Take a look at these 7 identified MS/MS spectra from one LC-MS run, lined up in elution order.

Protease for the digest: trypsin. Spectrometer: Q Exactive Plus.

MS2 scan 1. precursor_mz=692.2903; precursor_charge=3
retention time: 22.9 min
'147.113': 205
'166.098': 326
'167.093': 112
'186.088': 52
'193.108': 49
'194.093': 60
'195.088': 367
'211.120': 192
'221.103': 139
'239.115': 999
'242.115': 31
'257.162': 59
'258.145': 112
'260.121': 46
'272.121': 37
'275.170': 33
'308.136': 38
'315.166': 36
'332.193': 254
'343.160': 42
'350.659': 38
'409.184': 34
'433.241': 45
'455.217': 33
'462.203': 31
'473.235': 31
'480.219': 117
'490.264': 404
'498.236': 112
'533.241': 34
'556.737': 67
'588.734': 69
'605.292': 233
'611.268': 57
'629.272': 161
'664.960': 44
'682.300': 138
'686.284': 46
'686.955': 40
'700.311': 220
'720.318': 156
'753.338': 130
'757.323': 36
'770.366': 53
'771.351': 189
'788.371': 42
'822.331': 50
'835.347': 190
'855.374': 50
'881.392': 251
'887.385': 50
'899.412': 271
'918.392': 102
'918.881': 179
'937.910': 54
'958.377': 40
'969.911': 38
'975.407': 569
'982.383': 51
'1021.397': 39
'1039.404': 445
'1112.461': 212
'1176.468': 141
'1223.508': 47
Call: HTSTAMAAQHGM[+15.9949]DDDGTGQK 0.99
Monoisotopic mass: 2073.8480 Da; Bonds covered: 16 of 19
Fragment assignments:
147.113 y1
167.093 internal-HG-CO
186.088 internal-GQ
195.088 internal-HG
211.120 a2
221.103 b2-H2O
239.115 b2
257.162 y2-H2O
258.145 y2-NH3
275.170 y2
308.136 b3-H2O
315.166 y3-NH3
332.193 y3
350.659 b7²⁺
409.184 b4-H2O
433.241 y4
473.235 y5-NH3
480.219 b5-H2O
490.264 y5
498.236 b5
556.737 y11-CH4SO²⁺
588.734 y11²⁺
605.292 y6
611.268 b6-H2O
629.272 b6
682.300 b7-H2O
686.284 p-H2O³⁺
700.311 b7
720.318 y7
753.338 b8-H2O
771.351 b8
835.347 y8
881.392 b9-H2O
899.412 b9
918.881 y18²⁺
975.407 y10-CH4SO
982.383 y9
1021.397 y10-H2O
1039.404 y10
1112.461 y11-CH4SO
1176.468 y11
1223.508 b12-NH3

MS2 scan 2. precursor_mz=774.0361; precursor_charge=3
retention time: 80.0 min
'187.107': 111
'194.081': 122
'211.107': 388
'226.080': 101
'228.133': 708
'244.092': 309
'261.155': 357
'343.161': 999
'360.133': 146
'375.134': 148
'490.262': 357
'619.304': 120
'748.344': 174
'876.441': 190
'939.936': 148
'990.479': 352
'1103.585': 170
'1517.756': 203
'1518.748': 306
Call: VQDVC[+57.0215]AQGEDILNKEETQNK via the M+2 peak 0.98
Monoisotopic mass: 2317.0856 Da; Bonds covered: 9 of 19
Fragment assignments:
211.107 b2-NH3
228.133 b2
244.092 internal-QD
261.155 y2
343.161 b3
360.133 internal-C[+57.0215]AQ
375.134 internal-DVC[+57.0215]
490.262 y4
619.304 y5
748.344 y6
876.441 y7
990.479 y8
1517.756 y13
1518.748 y13 13C

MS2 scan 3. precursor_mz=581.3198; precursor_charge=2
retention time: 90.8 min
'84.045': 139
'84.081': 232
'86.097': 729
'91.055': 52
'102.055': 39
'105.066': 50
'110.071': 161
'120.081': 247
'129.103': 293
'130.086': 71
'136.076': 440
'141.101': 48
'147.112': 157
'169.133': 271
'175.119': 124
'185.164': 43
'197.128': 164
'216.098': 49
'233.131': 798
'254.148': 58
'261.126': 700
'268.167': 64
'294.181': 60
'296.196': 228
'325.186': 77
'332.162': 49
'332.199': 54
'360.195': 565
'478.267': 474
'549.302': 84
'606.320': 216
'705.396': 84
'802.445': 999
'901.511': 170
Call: M[+15.9949]IVPVGAPSFK 0.99
Monoisotopic mass: 1160.6264 Da; Bonds covered: 8 of 10
Fragment assignments:
84.081 immonium K-NH3
86.097 immonium L/I
120.081 immonium F
129.103 y1-H2O
130.086 y1-NH3
147.112 y1
197.128 b2-CH4SO
233.131 a2
254.148 internal-PVG
261.126 b2
294.181 y2
296.196 b3-CH4SO
325.186 internal-PVGA
332.162 internal-PSF
332.199 a3
360.195 b3
478.267 y4
549.302 y5
606.320 y6
705.396 y7
802.445 y8
901.511 y9

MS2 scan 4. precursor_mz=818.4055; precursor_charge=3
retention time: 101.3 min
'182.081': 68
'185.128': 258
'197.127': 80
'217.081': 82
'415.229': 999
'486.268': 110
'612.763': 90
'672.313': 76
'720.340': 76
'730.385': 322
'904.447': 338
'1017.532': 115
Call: LATDADGDGRHDLVISSPFAPGGGK 0.90
Monoisotopic mass: 2452.1983 Da; Bonds covered: 7 of 24
Fragment assignments:
185.128 b2
217.081 internal-TD
415.229 y5
486.268 y6
612.763 b12²⁺
730.385 y8
904.447 y10
1017.532 y11

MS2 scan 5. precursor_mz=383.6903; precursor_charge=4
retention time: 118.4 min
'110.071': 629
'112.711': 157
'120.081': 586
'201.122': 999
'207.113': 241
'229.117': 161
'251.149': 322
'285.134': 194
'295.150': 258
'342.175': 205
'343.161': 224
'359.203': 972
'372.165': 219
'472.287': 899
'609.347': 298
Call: DLNMDVSFHLPSR via the M+1 peak 0.90
Monoisotopic mass: 1529.7297 Da; Bonds covered: 5 of 12
Fragment assignments:
110.071 immonium H
120.081 immonium F
201.122 a2
229.117 b2
251.149 internal-HL
285.134 internal-FH
342.175 y3-NH3
343.161 b3
359.203 y3
372.165 internal-SFH
472.287 y4
609.347 y5

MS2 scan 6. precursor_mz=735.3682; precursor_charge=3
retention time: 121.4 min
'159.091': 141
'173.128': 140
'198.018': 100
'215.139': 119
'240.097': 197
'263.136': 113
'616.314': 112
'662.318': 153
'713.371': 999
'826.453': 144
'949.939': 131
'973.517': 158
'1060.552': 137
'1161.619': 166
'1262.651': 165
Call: EQLTNENLTTSFLPANFHK 0.90
Monoisotopic mass: 2203.0909 Da; Bonds covered: 7 of 18
Fragment assignments:
215.139 internal-LT
240.097 b2-H2O
616.314 y5
713.371 y6
826.453 y7
973.517 y8
1060.552 y9
1161.619 y10
1262.651 y11

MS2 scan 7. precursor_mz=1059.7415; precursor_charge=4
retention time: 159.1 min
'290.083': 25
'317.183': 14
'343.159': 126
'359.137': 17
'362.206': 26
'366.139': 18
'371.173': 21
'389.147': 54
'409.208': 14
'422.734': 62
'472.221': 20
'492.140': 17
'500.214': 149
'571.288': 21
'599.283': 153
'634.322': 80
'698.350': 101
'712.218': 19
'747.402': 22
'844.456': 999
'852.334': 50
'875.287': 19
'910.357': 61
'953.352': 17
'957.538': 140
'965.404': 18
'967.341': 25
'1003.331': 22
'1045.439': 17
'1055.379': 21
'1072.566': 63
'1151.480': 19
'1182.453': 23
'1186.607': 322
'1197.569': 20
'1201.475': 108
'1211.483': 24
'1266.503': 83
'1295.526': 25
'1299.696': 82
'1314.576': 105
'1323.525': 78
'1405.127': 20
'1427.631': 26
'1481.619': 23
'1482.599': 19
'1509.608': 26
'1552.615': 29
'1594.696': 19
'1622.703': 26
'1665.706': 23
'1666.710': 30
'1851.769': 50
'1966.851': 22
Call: VVYTC[+57.0215]DDGYQLLGEIDYREC[+57.0215]GADGWINDIPLC[+57.0215]EVVK via the M+1 peak 0.90
Monoisotopic mass: 4233.9333 Da; Bonds covered: 13 of 35
Fragment assignments:
343.159 internal-IND
362.206 b3
371.173 internal-PLC[+57.0215]
389.147 internal-C[+57.0215]EV
422.734 y7²⁺
492.140 internal-TC[+57.0215]DD
500.214 internal-PLC[+57.0215]E
599.283 internal-PLC[+57.0215]EV
634.322 y5
698.350 internal-PLC[+57.0215]EVV
747.402 y6
844.456 y7
910.357 b8
957.538 y8
1072.566 y9
1186.607 y10
1197.569 y20²⁺
1201.475 b10
1299.696 y11
1314.576 b11
1427.631 b12